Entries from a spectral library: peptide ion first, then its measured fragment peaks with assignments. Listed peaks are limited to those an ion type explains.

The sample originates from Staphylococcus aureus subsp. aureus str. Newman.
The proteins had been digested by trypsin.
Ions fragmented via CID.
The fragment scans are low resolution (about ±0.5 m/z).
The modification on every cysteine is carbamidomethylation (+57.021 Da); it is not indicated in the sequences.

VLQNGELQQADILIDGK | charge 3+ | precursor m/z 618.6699
319.24|344[y3] 432.30|576[y4] 486.95|526[y9 2+] 505.70|999[b9 2+]
541.35|819[b10 2+] 545.29|640[y5] 607.37|708[y11 2+] 641.29|817[b6]
655.37|477[b12 2+] 658.38|450[y6] 703.38|258[b13-H2O 2+ or b13-NH3 2+] 711.91|861[b13 2+]
754.31|351[b7] 757.45|290[y14 2+] 773.50|772[y7] 821.56|265[y15 2+]
844.55|898[y8] 972.56|304[y9]
Conf.: 0.99